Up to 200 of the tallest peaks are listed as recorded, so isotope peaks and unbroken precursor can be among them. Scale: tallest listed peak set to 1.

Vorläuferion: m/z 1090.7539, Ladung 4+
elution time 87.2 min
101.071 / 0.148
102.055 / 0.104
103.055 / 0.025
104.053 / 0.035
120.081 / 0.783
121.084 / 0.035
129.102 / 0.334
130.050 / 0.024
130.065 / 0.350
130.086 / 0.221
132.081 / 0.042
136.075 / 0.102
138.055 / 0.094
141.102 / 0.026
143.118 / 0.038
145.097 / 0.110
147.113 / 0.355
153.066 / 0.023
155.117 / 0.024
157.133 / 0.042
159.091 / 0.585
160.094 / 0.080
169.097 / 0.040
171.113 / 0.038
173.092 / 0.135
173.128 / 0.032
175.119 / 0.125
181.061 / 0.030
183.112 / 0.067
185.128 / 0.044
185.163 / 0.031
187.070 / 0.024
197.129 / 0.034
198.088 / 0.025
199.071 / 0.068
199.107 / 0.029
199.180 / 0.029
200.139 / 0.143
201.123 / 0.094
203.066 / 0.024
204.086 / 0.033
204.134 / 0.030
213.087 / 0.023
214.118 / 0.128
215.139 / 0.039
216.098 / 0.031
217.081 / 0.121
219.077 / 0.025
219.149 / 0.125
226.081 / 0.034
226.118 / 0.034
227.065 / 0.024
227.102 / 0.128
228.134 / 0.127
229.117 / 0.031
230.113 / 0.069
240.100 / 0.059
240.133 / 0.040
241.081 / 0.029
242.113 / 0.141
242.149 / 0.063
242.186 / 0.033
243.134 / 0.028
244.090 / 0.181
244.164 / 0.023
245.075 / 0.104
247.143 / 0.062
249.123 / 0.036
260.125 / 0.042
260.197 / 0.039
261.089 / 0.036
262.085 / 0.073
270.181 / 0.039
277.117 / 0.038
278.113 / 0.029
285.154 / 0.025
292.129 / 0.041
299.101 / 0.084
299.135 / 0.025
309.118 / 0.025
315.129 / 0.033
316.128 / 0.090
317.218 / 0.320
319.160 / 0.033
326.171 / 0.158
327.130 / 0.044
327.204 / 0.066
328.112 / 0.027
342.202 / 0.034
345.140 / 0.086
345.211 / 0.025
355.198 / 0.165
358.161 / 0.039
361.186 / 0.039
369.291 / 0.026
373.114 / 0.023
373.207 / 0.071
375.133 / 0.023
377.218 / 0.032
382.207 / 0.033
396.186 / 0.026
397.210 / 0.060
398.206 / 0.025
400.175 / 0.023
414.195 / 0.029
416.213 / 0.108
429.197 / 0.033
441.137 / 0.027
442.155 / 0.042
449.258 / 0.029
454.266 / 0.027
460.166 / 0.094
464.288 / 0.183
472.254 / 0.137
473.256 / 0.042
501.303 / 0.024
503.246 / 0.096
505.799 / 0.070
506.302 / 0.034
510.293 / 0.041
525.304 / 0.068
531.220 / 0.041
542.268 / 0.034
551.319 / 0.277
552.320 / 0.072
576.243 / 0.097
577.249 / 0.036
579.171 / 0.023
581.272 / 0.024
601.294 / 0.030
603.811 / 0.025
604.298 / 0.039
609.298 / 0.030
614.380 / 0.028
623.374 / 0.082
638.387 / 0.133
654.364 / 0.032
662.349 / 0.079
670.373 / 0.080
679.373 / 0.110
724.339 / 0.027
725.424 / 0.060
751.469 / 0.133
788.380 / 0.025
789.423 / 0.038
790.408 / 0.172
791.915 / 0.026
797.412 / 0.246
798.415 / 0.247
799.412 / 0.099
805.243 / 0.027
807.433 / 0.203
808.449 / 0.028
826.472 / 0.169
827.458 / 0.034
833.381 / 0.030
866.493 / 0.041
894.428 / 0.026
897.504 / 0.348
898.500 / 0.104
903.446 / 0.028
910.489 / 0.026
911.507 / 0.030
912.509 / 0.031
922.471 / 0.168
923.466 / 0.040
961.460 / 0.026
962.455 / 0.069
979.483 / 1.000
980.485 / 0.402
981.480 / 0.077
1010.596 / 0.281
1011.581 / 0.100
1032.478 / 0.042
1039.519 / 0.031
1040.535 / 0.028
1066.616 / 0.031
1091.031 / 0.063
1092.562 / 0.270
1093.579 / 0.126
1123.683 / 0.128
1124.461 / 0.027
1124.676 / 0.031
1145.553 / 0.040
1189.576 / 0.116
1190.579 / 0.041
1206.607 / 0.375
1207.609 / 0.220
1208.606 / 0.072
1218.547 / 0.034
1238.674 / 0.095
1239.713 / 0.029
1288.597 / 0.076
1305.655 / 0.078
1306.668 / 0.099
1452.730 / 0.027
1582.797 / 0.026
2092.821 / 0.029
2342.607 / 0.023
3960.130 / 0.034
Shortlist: {"TASIKPEVALLDTQDM(+15.99)ENMSDDDGWEFVNLGDQQSFGIK": "55%", "TASIKPEVALLDTQDMENM(+15.99)SDDDGWEFVNLGDQQSFGIK": "45%"}
The site of the modification is ambiguous.
Organism: Homo sapiens | Precursor neutral mass: 4358.986 Da
Ion assignments, assuming the first: imm. Q at 101.071, imm. E at 102.055, imm. M at 104.053, imm. F at 120.081, imm. F 13C at 121.084, y1-H2O at 129.102, y1-NH3 at 130.086, VA-CO internal at 143.118, a2 at 145.097, y1 at 147.113, AL-CO internal at 157.133, imm. W at 159.091, imm. W 13C at 160.094, VA internal at 171.113, b2 at 173.092, SI-CO internal at 173.128, SI-H2O internal at 183.112, AL internal at 185.128, QS-H2O internal at 198.088, DT-H2O internal at 199.071, PE-CO internal at 199.107, NL-CO internal at 200.139, SI internal at 201.123, SD internal at 203.066, VN internal at 214.118, QS internal at 216.098, DT internal at 217.081, FV-CO internal at 219.149, PE internal at 227.102, NL internal at 228.134, EV internal at 229.117, TQ internal at 230.113, b3-H2O at 242.113, b5-H2O(2+) at 242.149, y2-H2O at 242.186, QD internal at 244.090, FV internal at 247.143, EF-CO internal at 249.123, b3 at 260.125, y2 at 260.197, EF internal at 277.117, NLG internal at 285.154, SFG internal at 292.129, WE internal at 316.128, y3 at 317.218, PEV internal at 326.171, DTQ-H2O internal at 327.130, VNL internal at 327.204, LLD internal at 342.202, DTQ internal at 345.140, a4 at 345.211, b4-H2O at 355.198, FVN internal at 361.186, b4 at 373.207, ENM internal at 375.133, PEVA internal at 397.210, LGDQ internal at 414.195, b9(2+) at 449.258, KPEV internal at 454.266, DTQD internal at 460.166, y4 at 464.288, b5 at 501.303, b10(2+) at 505.799, b10(2+) 13C at 506.302, PEVAL internal at 510.293, y5 at 551.319, y5 13C at 552.320, y11(2+) at 603.811, PEVALL internal at 623.374, y6-NH3 at 662.349, b13(2+) at 670.373, y6 at 679.373, y7-H2O at 789.423, y7-NH3 at 790.408, b15(2+) at 791.915, y7 at 807.433, b8-H2O at 808.449, b8 at 826.472, b9 at 897.504, b9 13C at 898.500, y8 at 922.471, y9-H2O at 961.460, y9-NH3 at 962.455, y9 at 979.483, y9 13C at 980.485, b10 at 1010.596, y10 at 1092.562, b11 at 1123.683, y11-NH3 at 1189.576, y11-NH3 13C at 1190.579, y11 at 1206.607, y11 13C at 1207.609, y11 13C2 at 1208.606, b12 at 1238.674, y12 at 1305.655, y12 13C at 1306.668, y13 at 1452.730

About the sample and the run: Species: Homo sapiens. Sample conditions: strain: SW480; material: colon carcinoma cells; treatment: KP1537; extract: cytoplasmic fraction; method: shotgun LC-MS/MS, Q Exactive. Peptides were generated by digestion with trypsin. Spectra were acquired by HCD fragmentation.